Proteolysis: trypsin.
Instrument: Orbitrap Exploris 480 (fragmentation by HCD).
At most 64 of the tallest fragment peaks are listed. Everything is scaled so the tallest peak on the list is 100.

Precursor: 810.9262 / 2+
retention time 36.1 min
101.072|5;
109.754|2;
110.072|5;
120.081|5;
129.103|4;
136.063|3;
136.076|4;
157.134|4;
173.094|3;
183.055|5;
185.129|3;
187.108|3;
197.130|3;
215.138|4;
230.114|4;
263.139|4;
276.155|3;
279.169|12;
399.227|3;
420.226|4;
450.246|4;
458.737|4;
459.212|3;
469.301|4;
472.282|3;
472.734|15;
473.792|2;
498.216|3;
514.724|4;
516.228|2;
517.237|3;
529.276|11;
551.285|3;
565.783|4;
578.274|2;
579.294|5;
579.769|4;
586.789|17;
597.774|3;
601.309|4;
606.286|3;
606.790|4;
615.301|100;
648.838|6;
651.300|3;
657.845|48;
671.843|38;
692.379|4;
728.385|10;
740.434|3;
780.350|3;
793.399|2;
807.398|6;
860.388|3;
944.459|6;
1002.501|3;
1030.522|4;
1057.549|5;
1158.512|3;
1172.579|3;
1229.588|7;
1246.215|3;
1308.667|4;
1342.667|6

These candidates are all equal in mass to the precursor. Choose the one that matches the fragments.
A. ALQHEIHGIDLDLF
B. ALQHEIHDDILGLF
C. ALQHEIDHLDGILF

Answer: C

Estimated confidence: 99%
Peak identities: 615.301 b11++; 671.843 b12++; 586.789 b10++; 472.734 b8++; 279.169 y2; 529.276 b9++; 728.385 b13++; 1229.588 b11; 807.398 b7; 944.459 b8; 1342.667 b12; 101.072 immonium Q; 1057.549 b9; 110.072 immonium H; 579.294 b5; 120.081 immonium F; 157.134 a2; 692.379 b6; 606.790 b11-NH3++; 1308.667 y11; 450.246 b4; 606.286 b11-H2O++; 185.129 b2; 1172.579 b10; 399.227 LDGI internal; 578.274 b10-NH3++